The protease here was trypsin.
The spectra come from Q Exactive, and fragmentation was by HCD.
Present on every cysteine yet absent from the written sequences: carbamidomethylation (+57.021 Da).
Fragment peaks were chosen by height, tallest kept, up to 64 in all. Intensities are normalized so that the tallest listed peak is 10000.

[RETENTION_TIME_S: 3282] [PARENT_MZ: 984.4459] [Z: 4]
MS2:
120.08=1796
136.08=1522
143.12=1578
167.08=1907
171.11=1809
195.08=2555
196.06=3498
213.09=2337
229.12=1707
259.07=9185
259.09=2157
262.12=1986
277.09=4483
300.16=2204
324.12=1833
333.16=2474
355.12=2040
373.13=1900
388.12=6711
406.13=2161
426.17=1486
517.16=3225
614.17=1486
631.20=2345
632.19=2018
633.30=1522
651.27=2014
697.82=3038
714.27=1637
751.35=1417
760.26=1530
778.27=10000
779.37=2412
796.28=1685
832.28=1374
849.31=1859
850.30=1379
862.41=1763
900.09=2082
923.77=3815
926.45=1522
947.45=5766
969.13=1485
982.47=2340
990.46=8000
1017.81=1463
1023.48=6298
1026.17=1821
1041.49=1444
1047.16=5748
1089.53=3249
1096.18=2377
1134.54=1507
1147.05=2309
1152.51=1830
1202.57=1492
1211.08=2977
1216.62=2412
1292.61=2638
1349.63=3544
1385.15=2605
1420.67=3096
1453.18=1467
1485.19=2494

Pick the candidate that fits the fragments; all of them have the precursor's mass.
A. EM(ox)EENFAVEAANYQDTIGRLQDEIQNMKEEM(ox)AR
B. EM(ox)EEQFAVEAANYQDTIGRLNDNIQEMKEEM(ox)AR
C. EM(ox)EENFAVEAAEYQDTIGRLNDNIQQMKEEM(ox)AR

The answer is A. How many b and y ions does each candidate match? 24 for A, 5 for B and 16 for C.

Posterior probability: 0.98
Peaks accounted for: 651.27 is y5, 779.37 is y6, 1152.51 is y9, 633.30 is y10 2+, 697.82 is y11 2+, 982.47 is y16 2+, 1089.53 is y18 2+, 1147.05 is y19 2+, 1211.08 is y20 2+, 1292.61 is y21 2+, 1349.63 is y22 2+, 900.09 is y22 3+, 1385.15 is y23 2+, 923.77 is y23 3+, 1420.67 is y24 2+, 947.45 is y24 3+, 1485.19 is y25 2+, 990.46 is y25 3+, 1023.48 is y26 3+, 1047.16 is y27 3+, 1096.18 is y28 3+, 277.09 is b2, 406.13 is b3, 796.28 is b6, 1202.57 is y20-NH3 2+, 1453.18 is y25-CH4SO 2+, 213.09 is b2-CH4SO, 259.07 is b2-H2O, 388.12 is b3-H2O, 517.16 is b4-H2O, 631.20 is b5-H2O, 632.19 is b5-NH3, 778.27 is b6-H2O, 849.31 is b7-H2O, 850.30 is b7-NH3, 143.12 is int AV-CO, 171.11 is int AV, 229.12 is int VE, 259.09 is int EE, 262.12 is int NF, 300.16 is int AVE, 333.16 is int NFA, 355.12 is int EEN-H2O, 373.13 is int EEN, 120.08 is F immonium, 136.08 is Y immonium